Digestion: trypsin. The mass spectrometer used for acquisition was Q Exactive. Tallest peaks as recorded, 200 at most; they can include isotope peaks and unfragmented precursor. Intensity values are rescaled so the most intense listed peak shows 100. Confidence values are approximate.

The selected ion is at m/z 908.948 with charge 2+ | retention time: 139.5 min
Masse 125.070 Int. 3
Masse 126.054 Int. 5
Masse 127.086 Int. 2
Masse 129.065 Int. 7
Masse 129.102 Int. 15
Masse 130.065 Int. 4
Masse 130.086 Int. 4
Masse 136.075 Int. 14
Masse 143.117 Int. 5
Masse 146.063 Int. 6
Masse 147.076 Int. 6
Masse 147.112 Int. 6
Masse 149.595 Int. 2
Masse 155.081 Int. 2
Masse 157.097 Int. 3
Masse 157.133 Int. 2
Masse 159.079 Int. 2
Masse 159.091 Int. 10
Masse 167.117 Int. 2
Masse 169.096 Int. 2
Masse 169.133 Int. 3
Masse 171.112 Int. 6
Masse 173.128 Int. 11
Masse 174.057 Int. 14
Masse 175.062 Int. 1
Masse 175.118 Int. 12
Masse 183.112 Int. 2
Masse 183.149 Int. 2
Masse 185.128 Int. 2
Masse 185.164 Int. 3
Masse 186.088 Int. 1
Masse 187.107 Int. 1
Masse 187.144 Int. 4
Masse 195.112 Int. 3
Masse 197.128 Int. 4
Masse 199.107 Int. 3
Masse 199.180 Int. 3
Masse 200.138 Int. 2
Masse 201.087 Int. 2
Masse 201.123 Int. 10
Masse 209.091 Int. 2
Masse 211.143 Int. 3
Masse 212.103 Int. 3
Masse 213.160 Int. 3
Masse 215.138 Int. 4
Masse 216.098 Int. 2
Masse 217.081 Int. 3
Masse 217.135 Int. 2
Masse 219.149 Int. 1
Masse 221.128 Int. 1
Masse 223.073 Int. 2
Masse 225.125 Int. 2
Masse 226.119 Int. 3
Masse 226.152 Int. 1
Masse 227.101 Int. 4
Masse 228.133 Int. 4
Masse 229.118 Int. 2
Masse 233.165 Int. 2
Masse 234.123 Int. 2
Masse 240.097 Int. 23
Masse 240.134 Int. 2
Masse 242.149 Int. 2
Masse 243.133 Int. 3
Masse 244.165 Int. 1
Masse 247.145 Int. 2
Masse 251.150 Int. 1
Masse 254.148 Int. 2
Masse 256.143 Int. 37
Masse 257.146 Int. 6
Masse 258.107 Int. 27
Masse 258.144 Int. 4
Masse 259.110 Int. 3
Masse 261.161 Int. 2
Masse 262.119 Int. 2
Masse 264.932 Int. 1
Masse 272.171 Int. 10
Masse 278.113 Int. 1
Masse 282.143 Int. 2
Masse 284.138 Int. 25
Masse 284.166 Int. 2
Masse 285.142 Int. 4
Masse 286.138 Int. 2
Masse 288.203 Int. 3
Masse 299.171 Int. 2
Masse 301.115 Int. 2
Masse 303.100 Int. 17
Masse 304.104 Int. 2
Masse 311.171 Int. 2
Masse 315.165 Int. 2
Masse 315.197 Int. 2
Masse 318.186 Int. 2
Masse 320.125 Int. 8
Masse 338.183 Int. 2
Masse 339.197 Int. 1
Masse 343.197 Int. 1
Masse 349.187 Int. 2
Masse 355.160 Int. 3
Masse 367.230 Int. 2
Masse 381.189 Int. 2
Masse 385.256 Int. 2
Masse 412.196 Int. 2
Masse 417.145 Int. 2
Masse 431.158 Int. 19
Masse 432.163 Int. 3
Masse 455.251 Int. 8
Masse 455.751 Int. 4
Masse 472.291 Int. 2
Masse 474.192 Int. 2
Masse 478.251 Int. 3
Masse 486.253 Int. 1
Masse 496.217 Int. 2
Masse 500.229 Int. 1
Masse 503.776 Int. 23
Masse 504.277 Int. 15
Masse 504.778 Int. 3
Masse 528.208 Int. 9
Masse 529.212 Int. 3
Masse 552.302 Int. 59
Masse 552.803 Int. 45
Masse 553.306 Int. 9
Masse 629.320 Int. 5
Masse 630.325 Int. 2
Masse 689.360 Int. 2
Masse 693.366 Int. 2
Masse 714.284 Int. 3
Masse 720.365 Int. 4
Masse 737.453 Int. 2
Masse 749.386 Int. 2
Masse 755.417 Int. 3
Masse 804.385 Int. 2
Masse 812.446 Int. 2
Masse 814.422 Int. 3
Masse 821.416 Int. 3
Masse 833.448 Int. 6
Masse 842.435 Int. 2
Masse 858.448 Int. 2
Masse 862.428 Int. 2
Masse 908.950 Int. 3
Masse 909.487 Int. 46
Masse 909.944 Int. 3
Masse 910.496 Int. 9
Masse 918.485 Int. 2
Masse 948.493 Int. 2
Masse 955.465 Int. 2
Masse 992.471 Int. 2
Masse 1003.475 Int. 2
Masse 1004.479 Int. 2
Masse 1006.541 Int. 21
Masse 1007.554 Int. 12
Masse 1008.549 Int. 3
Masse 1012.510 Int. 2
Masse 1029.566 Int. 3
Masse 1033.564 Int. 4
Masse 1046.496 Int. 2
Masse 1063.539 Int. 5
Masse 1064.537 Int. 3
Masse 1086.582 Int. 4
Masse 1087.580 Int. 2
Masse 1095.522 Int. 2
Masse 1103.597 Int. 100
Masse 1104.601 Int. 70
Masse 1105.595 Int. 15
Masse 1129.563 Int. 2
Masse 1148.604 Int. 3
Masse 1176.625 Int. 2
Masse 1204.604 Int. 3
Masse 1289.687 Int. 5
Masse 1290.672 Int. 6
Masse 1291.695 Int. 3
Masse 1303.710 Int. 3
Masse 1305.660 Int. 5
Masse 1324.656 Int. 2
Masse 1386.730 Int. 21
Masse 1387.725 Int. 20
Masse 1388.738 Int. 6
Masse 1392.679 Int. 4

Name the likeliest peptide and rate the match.
(+42.01)-MEQPWPPPGPWSLPR
Probability: 0.99

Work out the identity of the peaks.
int(PG-CO) = 127.086; a1 = 146.063; int(PG) = 155.081; W immonium = 159.091; int(PP-CO) = 167.117; int(SL-CO) = 173.128; b1 = 174.057; b1 iso1 = 175.062; y1 = 175.118; int(SL-H2O) = 183.112; int(LP-CO) = 183.149; int(PP) = 195.112; int(SL) = 201.123; int(LP) = 211.143; int(QP) = 226.119; int(EQ-H2O) = 240.097; int(PW-CO) = 256.143; int(PW-CO) iso1 = 257.146; int(EQ) = 258.107; int(EQ) iso1 = 259.110; y2 = 272.171; int(PW) = 284.138; int(PW) iso1 = 285.142; b2 = 303.100; b2 iso1 = 304.104; int(PPPG) = 349.187; int(EQP) = 355.160; int(PWP) = 381.189; y3 = 385.256; int(QPW) = 412.196; b3 = 431.158; b3 iso1 = 432.163; y8(2+) = 455.251; y8(2+) iso1 = 455.751; y4 = 472.291; y9(2+) = 503.776; y9(2+) iso1 = 504.277; y9(2+) iso2 = 504.778; b4 = 528.208; b4 iso1 = 529.212; y10(2+) = 552.302; y10(2+) iso1 = 552.803; y10(2+) iso2 = 553.306; b5 = 714.284; y13-NH3(2+) = 749.386; y6 = 755.417; y7 = 812.446; y9 = 1006.541; y10-NH3 = 1086.582; y10-NH3 iso1 = 1087.580; y10 = 1103.597; y10 iso1 = 1104.601; y10 iso2 = 1105.595; y11 = 1289.687; y12 = 1386.730; y12 iso1 = 1387.725; y12 iso2 = 1388.738

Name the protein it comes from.
Hsp90 co-chaperone Cdc37-like 1 (CDC37L1, Q7L3B6, Homo sapiens), residues 1 to 15.

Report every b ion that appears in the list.
b1, b2, b3, b4 and b5.

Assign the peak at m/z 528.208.
m/z 528.208 is b4: the first 4 residues (MEQP), charge 1+.

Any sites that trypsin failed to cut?
Missed sites: 0.